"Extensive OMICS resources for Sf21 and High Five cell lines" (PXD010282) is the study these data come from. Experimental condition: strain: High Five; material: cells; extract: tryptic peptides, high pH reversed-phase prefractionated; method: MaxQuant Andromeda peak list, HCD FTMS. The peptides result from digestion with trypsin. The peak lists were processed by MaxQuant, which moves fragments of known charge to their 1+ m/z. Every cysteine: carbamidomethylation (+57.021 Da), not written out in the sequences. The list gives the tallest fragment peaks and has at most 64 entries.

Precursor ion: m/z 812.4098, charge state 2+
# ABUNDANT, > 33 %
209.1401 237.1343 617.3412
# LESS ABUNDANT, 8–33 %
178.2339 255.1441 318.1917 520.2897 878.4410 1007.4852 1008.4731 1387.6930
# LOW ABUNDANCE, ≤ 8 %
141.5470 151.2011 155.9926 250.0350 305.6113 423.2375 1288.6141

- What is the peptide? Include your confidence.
  HVVGEVEQEPPPAHV (confidence 0.99)

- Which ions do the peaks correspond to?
  617.3412: y6, 209.1401: a2, 237.1343: b2, 1387.6930: y13, 255.1441: y2, 1007.4852: b9, 520.2897: y5, 318.1917: b3-H2O, 878.4410: b8, 1288.6141: y12, 423.2375: y4

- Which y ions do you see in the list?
  y2, y4, y5, y6, y12 and y13.

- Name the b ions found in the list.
  b2, b8 and b9.